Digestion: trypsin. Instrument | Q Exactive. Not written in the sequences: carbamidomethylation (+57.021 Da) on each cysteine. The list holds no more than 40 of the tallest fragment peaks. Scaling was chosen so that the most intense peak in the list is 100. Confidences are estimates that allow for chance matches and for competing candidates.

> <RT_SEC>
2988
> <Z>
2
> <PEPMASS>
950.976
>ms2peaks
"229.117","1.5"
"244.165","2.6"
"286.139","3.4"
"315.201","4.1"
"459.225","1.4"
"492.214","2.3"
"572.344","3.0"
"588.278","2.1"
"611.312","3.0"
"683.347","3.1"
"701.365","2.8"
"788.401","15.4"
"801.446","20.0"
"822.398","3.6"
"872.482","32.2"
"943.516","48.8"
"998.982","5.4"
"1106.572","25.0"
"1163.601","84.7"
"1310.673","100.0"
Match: VEGASFFGYAAGTATGVAPK
Reliability: 0.99
Competing matches: none found
Modifications: none
Theoretical neutral mass: 1899.9367 Da
Explained intensity: 89%
Bond coverage: 11 of 19
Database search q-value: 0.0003
Order taken from the database: V1-E2, A4-F6, G12-A14, T15-V17, P19-K20
What each peak is: 244.165 is y2; 315.201 is y3; 572.344 is y6; 801.446 is y9; 872.482 is y10; 943.516 is y11; 1106.572 is y12; 1163.601 is y13; 1310.673 is y14; 229.117 is b2; 286.139 is b3